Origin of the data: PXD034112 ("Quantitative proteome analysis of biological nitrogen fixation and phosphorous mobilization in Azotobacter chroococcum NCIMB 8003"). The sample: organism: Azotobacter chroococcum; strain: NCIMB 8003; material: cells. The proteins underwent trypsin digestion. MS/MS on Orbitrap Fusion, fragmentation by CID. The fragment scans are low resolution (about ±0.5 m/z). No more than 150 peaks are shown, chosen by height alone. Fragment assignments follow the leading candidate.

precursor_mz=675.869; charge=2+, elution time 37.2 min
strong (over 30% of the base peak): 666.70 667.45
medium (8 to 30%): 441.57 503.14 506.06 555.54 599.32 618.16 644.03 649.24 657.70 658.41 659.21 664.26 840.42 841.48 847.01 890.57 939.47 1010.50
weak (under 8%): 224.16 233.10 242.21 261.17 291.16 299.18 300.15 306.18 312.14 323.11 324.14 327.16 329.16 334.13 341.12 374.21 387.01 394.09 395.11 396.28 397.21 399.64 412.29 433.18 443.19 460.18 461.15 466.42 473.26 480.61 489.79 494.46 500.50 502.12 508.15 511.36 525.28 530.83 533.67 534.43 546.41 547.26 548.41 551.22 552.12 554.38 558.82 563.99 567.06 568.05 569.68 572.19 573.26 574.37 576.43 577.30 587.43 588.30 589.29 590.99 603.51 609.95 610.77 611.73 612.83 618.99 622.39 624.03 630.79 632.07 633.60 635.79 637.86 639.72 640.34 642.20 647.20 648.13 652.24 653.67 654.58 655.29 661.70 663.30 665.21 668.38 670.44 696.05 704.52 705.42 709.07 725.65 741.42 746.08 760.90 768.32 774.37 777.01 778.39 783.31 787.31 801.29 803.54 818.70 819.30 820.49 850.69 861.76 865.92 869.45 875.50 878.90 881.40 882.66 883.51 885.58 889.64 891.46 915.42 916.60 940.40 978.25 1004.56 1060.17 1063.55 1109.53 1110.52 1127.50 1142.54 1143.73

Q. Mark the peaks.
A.
- 242.21: b2+
- 312.14: y2+
- 412.29: b4+
- 506.06: y9++
- 511.36: b5+
- 554.38: y4+
- 555.54: y10++
- 666.70: parent-H2O++
- 840.42: y7+
- 841.48: y7+ iso1
- 939.47: y8+
- 940.40: y8+ iso1
- 1010.50: y9+

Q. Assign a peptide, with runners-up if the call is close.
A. QIVAVGNDLEHR (confidence 0.99)

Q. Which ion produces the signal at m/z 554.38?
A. m/z 554.38 is assigned as y4+, that is, the last 4 residues (LEHR), charge 1+.

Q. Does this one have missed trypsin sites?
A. No, none.

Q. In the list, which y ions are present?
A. y2, y4, y7, y8, y9 and y10.